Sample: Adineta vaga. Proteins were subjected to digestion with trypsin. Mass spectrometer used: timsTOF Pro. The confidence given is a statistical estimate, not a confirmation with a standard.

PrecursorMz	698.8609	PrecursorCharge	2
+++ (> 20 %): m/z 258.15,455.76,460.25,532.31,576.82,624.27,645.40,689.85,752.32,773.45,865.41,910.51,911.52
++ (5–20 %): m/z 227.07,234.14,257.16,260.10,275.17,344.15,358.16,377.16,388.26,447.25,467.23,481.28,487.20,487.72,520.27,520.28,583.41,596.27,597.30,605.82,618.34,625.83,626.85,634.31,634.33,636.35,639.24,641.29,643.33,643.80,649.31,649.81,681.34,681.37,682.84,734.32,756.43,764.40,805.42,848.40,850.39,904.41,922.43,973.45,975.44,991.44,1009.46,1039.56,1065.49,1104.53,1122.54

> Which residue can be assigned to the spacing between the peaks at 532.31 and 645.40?
The two peaks differ by 113.09; this matches leucine or isoleucine (L/I), residue mass 113.08.

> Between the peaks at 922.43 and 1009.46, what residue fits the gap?
The distance between the peaks is 87.03, which fits the residue mass of serine (S), 87.03.

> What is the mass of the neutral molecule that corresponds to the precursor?
1395.707 Da, calculated as (m/z − 1.00728) × 2.

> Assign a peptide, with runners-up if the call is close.
EDLEHQLGSLQK
Est. probability: 0.99

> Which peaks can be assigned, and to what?
m/z 689.85: precursor-H2O++
m/z 645.40: y6
m/z 752.32: b6
m/z 532.31: y5
m/z 865.41: b7
m/z 624.27: b5
m/z 455.76: y8++
m/z 910.51: y8
m/z 576.82: y10++
m/z 773.45: y7
m/z 258.15: y2-NH3
m/z 756.43: y7-NH3
m/z 734.32: b6-H2O
m/z 991.44: b9-H2O
m/z 634.33: y11++
m/z 1122.54: b10
m/z 596.27: a5
m/z 275.17: y2
m/z 358.16: b3
m/z 1039.56: y9
m/z 922.43: b8
m/z 388.26: y3
m/z 904.41: b8-H2O
m/z 1009.46: b9
m/z 625.83: y11-NH3++
m/z 487.20: b4
m/z 227.07: b2-H2O
m/z 447.25: y8-NH3++
m/z 1104.53: b10-H2O
m/z 520.28: y9++

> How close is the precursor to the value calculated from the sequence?
We calculate m/z 698.8570, so the error is +5.6 ppm.